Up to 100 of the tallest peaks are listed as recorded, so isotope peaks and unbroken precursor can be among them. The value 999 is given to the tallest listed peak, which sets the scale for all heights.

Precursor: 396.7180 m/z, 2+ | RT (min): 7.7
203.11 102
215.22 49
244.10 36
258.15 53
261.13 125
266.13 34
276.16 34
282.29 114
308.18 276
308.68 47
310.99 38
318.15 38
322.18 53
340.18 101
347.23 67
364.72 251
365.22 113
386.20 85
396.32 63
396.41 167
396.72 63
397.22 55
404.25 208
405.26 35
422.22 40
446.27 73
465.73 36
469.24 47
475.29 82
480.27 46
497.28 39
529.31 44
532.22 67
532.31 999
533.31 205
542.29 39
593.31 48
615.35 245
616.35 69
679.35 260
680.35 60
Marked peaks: y2 (347.23), y3 (404.25), y4 (475.29), y5 (532.31), y6 (679.35), y6²⁺ (340.18), b2 (261.13), b3 (318.15), y5-NH3²⁺ (258.15), y6-CH4SO (615.35), y6-CH4SO²⁺ (308.18), p-CH4SO²⁺ (364.72), p²⁺ (396.72), internal-GAGK(lac) (386.20), y6-CH4SO²⁺ M+1 (308.68), p-CH4SO²⁺ M+1 (365.22), p²⁺ M+1 (397.22), y3 M+1 (405.26), y5 M+1 (533.31), y6-CH4SO M+1 (616.35), y6 M+1 (680.35)
Interpretation: LM(ox)GAGK(lac)K
Confidence: 85%
Not ruled out: LM(ox)GAGKK(lac) 5%
Formula: C33H61N9O11S
Calculated mass: 791.4211 Da
Precursor error: +0.4 ppm
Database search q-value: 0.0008
Organism: Homo sapiens
Precursor neutral mass: 791.421 Da
Residues the ladder does not order: K6-K7

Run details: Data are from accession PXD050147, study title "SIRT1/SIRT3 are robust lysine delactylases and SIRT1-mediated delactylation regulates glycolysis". Source organism: Homo sapiens. The sample: strain: HepG2; material: cells; health: hepatoblastoma; genotype: wild type; extract: lysine lactylation peptide enrichment (pan anti-Kla). The protein sample was treated with trypsin for digestion. Peptides were fragmented with HCD and the spectra were recorded on Q Exactive HF.